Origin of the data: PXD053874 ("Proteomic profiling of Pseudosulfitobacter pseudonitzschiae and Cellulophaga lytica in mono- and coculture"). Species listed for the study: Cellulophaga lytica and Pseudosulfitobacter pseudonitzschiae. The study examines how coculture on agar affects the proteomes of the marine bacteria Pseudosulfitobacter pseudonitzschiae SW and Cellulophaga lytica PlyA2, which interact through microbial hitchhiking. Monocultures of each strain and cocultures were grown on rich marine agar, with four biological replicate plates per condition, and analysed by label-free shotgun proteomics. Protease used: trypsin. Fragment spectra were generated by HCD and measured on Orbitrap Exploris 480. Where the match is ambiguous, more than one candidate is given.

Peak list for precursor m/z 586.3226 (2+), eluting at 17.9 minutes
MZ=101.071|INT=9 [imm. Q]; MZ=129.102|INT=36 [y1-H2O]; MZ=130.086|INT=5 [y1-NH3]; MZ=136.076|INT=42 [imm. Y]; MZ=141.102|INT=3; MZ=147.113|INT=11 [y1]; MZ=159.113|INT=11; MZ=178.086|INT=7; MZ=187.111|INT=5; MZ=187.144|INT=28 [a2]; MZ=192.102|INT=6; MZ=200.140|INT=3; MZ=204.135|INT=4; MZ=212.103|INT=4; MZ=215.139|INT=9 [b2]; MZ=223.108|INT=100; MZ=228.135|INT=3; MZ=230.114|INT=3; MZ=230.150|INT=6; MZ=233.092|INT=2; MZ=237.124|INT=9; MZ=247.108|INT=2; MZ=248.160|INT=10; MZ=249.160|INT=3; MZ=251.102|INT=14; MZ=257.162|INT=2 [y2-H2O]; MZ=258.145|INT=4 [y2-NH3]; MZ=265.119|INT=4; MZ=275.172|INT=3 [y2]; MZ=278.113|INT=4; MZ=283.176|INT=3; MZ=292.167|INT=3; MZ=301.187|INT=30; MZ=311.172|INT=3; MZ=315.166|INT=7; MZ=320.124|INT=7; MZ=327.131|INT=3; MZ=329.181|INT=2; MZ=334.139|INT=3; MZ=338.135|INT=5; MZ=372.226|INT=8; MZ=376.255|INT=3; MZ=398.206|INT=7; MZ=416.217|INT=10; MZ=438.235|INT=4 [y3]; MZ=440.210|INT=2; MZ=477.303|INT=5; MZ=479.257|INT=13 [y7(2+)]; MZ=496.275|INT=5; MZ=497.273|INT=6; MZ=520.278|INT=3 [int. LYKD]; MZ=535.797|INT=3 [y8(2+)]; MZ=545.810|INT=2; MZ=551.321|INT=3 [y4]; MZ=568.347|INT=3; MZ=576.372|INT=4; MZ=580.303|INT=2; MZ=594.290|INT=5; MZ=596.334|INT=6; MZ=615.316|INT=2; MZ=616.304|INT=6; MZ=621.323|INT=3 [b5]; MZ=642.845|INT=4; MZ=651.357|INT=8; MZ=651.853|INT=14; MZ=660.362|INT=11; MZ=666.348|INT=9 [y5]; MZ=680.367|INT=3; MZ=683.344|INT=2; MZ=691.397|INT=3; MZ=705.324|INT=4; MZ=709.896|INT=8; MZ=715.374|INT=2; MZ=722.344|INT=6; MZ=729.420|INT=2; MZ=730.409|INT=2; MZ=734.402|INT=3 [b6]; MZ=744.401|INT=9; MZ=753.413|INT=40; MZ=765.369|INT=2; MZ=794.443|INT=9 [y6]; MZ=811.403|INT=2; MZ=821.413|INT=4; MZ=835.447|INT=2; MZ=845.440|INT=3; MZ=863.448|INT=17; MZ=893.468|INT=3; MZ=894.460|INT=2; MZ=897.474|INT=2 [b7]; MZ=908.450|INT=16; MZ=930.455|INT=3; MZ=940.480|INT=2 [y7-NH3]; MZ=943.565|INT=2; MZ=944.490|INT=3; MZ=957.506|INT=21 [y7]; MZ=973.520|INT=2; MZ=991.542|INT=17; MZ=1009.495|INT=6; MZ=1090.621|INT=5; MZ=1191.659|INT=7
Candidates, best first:
* TLYKDIYQK, 99%
Mods: none | Formula: C55H86N12O16 | Calculated mass: 1170.6285 Da | Precursor mass error: +1.9 ppm | Explained intensity: 29% | Bond coverage: 8 of 8 | Protein: Uncharacterized protein (Celly_1713, F0RBB5) | Position in protein: 258-266 | Observed mass: 1170.631 Da | Residues whose order the peaks leave open: none
Probably co-isolated: YTSVQDFQGK (2+, m/z 586.78): y2 204.135, b2 265.119, y5 594.290, y6 722.344, y7 821.413, y8 908.450, y9 1009.495